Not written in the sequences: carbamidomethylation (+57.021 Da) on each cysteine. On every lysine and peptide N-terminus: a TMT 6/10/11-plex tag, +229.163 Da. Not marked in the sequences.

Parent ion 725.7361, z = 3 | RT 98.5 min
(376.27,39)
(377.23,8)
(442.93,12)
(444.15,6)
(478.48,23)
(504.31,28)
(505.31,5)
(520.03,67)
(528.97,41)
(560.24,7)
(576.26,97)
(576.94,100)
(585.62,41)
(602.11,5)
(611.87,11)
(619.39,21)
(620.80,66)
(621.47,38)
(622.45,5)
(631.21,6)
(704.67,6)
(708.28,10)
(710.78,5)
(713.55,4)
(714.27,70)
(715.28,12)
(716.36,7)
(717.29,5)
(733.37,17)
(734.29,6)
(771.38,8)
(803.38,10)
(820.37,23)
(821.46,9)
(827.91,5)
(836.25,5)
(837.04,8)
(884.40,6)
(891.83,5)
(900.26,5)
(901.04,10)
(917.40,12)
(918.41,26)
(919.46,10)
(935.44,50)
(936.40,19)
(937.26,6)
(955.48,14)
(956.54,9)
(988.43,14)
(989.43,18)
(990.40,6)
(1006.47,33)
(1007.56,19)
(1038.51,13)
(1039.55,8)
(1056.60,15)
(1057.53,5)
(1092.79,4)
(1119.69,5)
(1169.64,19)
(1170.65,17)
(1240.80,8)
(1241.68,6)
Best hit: LTPTELATLADSNDQK - 99%
Modified residues: only the fixed ones; Molecular formula: C88[13C]8H161N21[15N]2O33; Calculated monoisotopic mass: 2174.1836 Da; Precursor error: +1.3 ppm; Bonds covered: 11 of 15; Measured neutral mass: 2174.186 Da; Residues the ladder does not order: L1-E5
Identified fragments: 376.27 is y(1), 377.23 is y(1) isotope, 442.93 is b(6)++, 478.48 is b(7)++, 504.31 is y(2), 505.31 is y(2) isotope, 520.03 is b(8)-H2O++, 528.97 is b(8)++, 560.24 is y(8)++, 576.26 is b(9)-H2O++, 585.62 is b(9)++, 611.87 is b(10)-H2O++, 619.39 is y(3), 620.80 is b(10)++, 733.37 is y(4), 734.29 is y(4) isotope, 771.38 is b(5), 803.38 is y(5)-NH3, 820.37 is y(5), 821.46 is y(5) isotope, 884.40 is b(6), 917.40 is y(6)-H2O or y(15)++, 918.41 is y(6)-NH3, 919.46 is y(6)-NH3 isotope, 935.44 is y(6), 936.40 is y(6) isotope, 955.48 is b(7), 956.54 is b(7) isotope, 988.43 is y(7)-H2O, 989.43 is y(7)-NH3, 990.40 is y(7)-NH3 isotope, 1006.47 is y(7), 1007.56 is y(7) isotope, 1056.60 is b(8), 1057.53 is b(8) isotope, 1119.69 is y(8), 1169.64 is b(9), 1170.65 is b(9) isotope, 1240.80 is b(10), 1241.68 is b(10) isotope

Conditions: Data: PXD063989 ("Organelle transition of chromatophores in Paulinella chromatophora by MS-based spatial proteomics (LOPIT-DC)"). The sample originates from Paulinella chromatophora. Spatial proteomics (LOPIT-DC) of the amoeba Paulinella chromatophora to map protein localisation, including the recently acquired photosynthetic chromatophore organelle. Four independent cultures were lysed and fractionated by differential ultracentrifugation into 10 fractions plus whole cell lysate, which were TMT-labelled and pooled per replicate. The proteins had been digested by trypsin. The measurements used Orbitrap Fusion Lumos as the mass spectrometer and CID for fragmentation. Low-resolution MS/MS; allow 0.5 m/z on fragment masses.